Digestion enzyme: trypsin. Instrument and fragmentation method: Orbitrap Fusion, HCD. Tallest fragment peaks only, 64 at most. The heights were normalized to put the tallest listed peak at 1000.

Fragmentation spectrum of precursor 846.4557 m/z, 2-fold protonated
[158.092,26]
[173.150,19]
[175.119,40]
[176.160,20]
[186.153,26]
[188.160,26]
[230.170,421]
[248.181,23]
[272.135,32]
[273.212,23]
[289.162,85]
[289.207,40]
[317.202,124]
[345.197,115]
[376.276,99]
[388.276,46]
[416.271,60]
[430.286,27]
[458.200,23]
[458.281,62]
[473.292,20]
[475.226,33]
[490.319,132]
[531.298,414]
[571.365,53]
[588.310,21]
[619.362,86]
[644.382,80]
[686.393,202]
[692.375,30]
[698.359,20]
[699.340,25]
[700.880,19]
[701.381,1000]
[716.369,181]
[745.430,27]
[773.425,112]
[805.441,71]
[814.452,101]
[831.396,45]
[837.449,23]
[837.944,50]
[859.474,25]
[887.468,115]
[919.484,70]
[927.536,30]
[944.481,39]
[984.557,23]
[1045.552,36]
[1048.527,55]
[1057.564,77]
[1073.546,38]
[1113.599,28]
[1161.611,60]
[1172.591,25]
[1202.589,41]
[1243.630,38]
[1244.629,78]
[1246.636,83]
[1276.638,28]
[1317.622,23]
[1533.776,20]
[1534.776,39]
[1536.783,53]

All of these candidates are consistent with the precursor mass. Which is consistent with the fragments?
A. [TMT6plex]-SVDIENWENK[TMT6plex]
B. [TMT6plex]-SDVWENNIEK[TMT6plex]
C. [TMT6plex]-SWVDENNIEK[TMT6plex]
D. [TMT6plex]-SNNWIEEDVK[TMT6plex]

A.

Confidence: 99%
Marked peaks: tag ion 230.17 | b3 531.30 | y2 490.32 | b1 317.20 | b6 887.47 | b5 773.43 | y1 376.28 | y3 619.36 | b4 644.38 | y4 805.44 | y5 919.48 | y7 1161.61 | b2 416.27 | y6 1048.53 | prec-NH3++ 837.94 | a2 388.28 | b8 1202.59 | a1 289.21 | b7 1073.55 | a7 1045.55 | y8 1276.64 | a5 745.43 | a6 859.47 | prec-H2O++ 837.45 | y2-NH3 473.29